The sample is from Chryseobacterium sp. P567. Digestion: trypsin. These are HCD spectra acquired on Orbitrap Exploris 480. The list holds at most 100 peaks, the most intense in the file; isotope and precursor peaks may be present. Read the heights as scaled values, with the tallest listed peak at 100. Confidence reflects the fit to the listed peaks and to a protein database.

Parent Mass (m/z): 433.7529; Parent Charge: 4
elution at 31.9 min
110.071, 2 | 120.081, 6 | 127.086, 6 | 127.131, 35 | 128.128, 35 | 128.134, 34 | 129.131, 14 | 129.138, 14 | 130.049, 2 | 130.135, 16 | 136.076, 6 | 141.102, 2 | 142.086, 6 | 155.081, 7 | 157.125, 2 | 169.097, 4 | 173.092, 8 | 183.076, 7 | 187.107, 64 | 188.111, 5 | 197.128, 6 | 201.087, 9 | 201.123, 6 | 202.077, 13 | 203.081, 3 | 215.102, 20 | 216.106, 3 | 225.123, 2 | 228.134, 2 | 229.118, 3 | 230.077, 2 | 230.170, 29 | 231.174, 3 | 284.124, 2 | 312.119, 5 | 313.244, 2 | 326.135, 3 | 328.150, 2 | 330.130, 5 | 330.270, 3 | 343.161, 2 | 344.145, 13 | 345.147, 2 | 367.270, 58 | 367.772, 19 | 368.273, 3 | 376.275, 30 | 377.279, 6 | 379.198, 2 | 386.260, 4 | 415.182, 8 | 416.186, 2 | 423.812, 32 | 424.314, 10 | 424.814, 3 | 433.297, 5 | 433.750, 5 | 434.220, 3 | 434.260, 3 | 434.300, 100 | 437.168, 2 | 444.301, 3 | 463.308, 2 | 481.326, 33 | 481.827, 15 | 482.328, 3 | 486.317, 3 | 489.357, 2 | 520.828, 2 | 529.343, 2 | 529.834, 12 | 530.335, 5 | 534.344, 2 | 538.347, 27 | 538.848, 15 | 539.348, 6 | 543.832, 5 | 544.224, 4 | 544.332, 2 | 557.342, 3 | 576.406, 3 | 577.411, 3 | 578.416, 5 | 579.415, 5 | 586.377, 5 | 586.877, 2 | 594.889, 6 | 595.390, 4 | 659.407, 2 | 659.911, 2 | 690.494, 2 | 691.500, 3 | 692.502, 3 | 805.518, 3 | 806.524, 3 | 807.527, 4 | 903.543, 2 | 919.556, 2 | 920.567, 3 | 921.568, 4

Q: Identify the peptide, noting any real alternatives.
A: {"DVEAELNDLK[TMT6plex]K[TMT6plex]": "firm"}

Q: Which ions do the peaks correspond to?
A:
127.131 tag reporter
128.128 tag reporter
128.134 tag reporter
129.131 tag reporter
129.138 tag reporter
130.135 tag reporter
173.092 internal EA-CO
183.076 internal EA-H2O
187.107 a2
188.111 a2 isotope
201.087 internal EA
201.123 internal VE-CO
215.102 b2
216.106 b2 isotope
228.134 internal LN
229.118 internal VE
230.077 internal ND
230.170 tag ion
231.174 tag ion isotope
312.119 internal EAE-H2O
326.135 b3-H2O
330.130 internal EAE
343.161 internal LND
344.145 b3
345.147 b3 isotope
367.270 y2^2+
367.772 y2^2+ isotope
368.273 y2^2+ 2nd isotope
376.275 y1
377.279 y1 isotope
415.182 b4
416.186 b4 isotope
423.812 y3^2+
424.314 y3^2+ isotope
424.814 y3^2+ 2nd isotope
433.750 parent^4+
481.326 y4^2+
481.827 y4^2+ isotope
482.328 y4^2+ 2nd isotope
529.343 y5-H2O^2+
529.834 y5-NH3^2+
530.335 y5-NH3^2+ isotope
538.347 y5^2+
538.848 y5^2+ isotope
539.348 y5^2+ 2nd isotope
544.224 b5
586.377 y6-NH3^2+
586.877 y6-NH3^2+ isotope
594.889 y6^2+
595.390 y6^2+ isotope
659.407 y7^2+
659.911 y7^2+ isotope

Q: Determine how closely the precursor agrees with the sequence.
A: The calculated m/z comes out at 433.7528, for an error of +0.3 ppm.

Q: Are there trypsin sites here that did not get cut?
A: 1 found, after K10.

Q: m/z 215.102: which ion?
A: Ion: b2. m/z: 215.102. Corresponds to the first 2 residues (DV), charge 1+.

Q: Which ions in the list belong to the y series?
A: y1, y2, y3, y4, y5, y6 and y7.